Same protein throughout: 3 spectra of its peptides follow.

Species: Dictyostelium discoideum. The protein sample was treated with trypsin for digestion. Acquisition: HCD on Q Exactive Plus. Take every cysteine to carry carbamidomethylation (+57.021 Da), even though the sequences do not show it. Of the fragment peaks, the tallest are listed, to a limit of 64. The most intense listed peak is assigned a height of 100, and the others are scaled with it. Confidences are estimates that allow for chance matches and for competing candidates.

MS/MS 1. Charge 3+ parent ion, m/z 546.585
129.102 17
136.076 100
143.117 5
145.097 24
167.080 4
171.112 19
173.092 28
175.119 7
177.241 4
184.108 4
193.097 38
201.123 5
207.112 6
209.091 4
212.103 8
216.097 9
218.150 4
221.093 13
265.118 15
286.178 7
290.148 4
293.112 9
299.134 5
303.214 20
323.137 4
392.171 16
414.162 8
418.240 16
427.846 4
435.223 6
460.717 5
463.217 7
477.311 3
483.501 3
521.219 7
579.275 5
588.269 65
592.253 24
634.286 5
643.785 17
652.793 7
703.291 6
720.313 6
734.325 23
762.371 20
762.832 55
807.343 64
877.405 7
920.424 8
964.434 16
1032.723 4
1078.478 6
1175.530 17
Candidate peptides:
- IGYEPNSDSQEDRK - 0.99
Fragment ions:
129.102 → y1-H2O
136.076 → immonium Y
143.117 → a2
171.112 → b2
184.108 → internal PN-CO
193.097 → internal GY-CO
212.103 → internal PN
216.097 → internal SQ
221.093 → internal GY
265.118 → internal YE-CO
293.112 → internal YE
299.134 → internal PNS
303.214 → y2
414.162 → internal PNSD
418.240 → y3
435.223 → a4
463.217 → b4
588.269 → y10²⁺
643.785 → y11-H2O²⁺
652.793 → y11²⁺
734.325 → y12²⁺
762.371 → y6
762.832 → y13²⁺
877.405 → y7
964.434 → y8
1078.478 → y9
1175.530 → y10

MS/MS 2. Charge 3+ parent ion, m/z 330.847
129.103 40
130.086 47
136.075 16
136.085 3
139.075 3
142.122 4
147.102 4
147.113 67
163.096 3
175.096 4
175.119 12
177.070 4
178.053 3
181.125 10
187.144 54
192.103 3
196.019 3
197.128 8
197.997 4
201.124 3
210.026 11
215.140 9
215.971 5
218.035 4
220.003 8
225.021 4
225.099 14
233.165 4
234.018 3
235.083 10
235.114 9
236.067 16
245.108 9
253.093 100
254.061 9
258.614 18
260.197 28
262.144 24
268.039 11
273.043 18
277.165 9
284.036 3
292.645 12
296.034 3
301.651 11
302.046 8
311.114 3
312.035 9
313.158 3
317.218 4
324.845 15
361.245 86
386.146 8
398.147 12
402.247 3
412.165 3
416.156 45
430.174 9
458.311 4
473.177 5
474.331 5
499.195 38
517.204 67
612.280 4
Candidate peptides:
- DHYTITLK - 0.99
Fragment ions:
129.103 → y1-H2O
130.086 → y1-NH3
136.075 → immonium Y
147.113 → y1
181.125 → y3²⁺
187.144 → internal TI-CO
197.128 → internal TI-H2O
215.140 → internal TI
225.099 → a2
235.083 → b2-H2O
253.093 → b2
260.197 → y2
324.845 → p-H2O³⁺
361.245 → y3
398.147 → b3-H2O
416.156 → b3
474.331 → y4
499.195 → b4-H2O
517.204 → b4
612.280 → b5-H2O

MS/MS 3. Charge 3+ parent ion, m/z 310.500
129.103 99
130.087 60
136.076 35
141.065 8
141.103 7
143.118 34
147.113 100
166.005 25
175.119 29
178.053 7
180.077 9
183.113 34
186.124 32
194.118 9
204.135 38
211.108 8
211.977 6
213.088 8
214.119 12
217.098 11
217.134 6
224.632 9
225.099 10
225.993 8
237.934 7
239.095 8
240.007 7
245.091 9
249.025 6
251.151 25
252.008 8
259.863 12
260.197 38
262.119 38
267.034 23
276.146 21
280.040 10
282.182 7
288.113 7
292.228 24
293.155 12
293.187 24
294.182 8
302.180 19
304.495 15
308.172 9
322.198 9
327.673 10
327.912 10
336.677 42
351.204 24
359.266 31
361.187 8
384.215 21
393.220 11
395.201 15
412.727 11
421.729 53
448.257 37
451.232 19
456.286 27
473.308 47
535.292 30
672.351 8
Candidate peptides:
- SGLHSPFGK - 0.99
Fragment ions:
129.103 → y1-H2O
130.087 → y1-NH3
147.113 → y1
186.124 → y2-H2O
204.135 → y2
224.632 → y4²⁺
304.495 → p-H2O³⁺
308.172 → internal GLH
327.673 → y6-H2O²⁺
336.677 → y6²⁺
351.204 → y3
384.215 → y7-H2O²⁺
393.220 → y7²⁺
395.201 → b4
412.727 → y8-H2O²⁺
421.729 → y8²⁺
448.257 → y4
535.292 → y5
672.351 → y6

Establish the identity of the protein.
Uncharacterized protein (DDB_G0267804, Q55G58).

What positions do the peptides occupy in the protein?
SGLHSPFGK (272-280), DHYTITLK (371-378), IGYEPNSDSQEDRK (945-958).

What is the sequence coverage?
Out of 989 residues, 31; that is 3%.